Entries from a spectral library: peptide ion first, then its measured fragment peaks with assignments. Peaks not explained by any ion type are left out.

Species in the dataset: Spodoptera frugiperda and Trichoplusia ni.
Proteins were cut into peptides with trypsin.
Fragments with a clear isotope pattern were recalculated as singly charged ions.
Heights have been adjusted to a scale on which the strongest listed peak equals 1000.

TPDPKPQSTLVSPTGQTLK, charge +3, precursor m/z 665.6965
- 744.425=1000 y7
- 831.457=680 y8
- 952.473=256 b9
- 930.531=230 y9
- 129.102=219 y1-H2O
- 213.087=206 int. PD
- 1065.559=205 b10
- 199.108=199 b2
- 171.113=194 a2
- 647.372=182 y6
- 314.134=180 b3
- 546.326=174 y5
- 226.155=168 int. PK
- 147.113=157 y1
- 226.119=154 int. PQ
- 384.189=125 int. PTGQ
- 185.092=109 int. SP
- 361.244=102 y3
- 934.461=101 b9-H2O
- 1047.554=99 b10-H2O
- 467.735=91 b9-H2O++
- 833.409=86 b8-H2O
- 1037.566=79 a10
- 639.345=78 int. PKPQST
- 187.144=76 int. TL-CO
- 215.139=74 int. TL
Certainty: 0.99